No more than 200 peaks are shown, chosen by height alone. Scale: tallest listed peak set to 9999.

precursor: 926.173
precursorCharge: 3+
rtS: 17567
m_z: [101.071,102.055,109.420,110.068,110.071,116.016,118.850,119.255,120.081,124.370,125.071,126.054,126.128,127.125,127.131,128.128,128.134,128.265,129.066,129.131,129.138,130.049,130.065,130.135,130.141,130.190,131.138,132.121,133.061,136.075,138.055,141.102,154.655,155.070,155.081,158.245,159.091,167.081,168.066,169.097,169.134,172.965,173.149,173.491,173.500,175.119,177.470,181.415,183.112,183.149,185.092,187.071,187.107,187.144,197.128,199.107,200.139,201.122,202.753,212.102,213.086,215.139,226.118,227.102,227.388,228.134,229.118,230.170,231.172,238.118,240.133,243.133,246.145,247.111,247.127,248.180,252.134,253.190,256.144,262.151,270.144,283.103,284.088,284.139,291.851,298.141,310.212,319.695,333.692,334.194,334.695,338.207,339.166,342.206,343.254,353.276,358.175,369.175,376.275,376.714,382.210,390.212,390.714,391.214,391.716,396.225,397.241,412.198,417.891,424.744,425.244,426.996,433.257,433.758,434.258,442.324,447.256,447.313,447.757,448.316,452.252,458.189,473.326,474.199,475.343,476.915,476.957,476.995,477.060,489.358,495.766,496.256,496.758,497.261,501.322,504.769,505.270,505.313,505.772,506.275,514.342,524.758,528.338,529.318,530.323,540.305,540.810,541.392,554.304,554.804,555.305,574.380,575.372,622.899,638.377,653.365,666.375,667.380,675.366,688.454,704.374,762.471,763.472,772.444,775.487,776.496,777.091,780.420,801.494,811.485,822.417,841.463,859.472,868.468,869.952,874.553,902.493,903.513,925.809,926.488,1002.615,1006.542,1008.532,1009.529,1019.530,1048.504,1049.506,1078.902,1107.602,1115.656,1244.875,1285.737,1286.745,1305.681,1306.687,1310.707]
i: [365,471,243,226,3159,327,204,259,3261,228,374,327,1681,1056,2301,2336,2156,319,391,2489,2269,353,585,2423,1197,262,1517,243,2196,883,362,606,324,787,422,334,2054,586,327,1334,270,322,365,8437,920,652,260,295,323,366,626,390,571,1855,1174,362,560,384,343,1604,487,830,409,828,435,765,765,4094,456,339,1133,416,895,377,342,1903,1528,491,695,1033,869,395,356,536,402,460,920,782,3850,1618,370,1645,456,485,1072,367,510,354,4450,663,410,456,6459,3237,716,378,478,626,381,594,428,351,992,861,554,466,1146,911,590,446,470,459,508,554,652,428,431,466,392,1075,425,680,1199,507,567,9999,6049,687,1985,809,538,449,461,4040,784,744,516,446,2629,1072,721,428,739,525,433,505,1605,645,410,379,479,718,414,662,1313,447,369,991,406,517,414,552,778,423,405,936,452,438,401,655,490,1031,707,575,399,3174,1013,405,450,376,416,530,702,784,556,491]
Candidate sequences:
1. [TMT6plex]-IVGGTDSFLGEWPWQVSLQAK[TMT6plex] [0.99]
Modifications: a TMT 6/10/11-plex tag on the N-terminus and a TMT 6/10/11-plex tag on K21
Theoretical neutral mass: 2775.5001 Da
Explained intensity: 25%
Order taken from the database: G3-D6, L9-E11, P13-W14
Peak identities:
376.275: y1
447.313: y2
575.372: y3
688.454: y4
775.487: y5
874.553: y6
1002.615: y7
1285.737: y9
343.254: b1
442.324: b2
772.444: b6
859.472: b7
1006.542: b8
1305.681: b11
841.463: b7-H2O
101.071: Q immonium
102.055: E immonium
120.081: F immonium
159.091: W immonium
230.170: tag ion
126.128: tag reporter
127.125: tag reporter
127.131: tag reporter
128.128: tag reporter
128.134: tag reporter
129.131: tag reporter
129.138: tag reporter
130.135: tag reporter
130.141: tag reporter
131.138: tag reporter
231.172: tag ion iso1
448.316: y2 iso1
776.496: y5 iso1
1286.745: y9 iso1
1306.687: b11 iso1

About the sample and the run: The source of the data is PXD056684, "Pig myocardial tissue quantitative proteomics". The sample was prepared from Sus scrofa domesticus. Recorded for this sample: strain: Large White; material: myocardial tissue. The sample was digested using trypsin. Instrument: Orbitrap Fusion, HCD.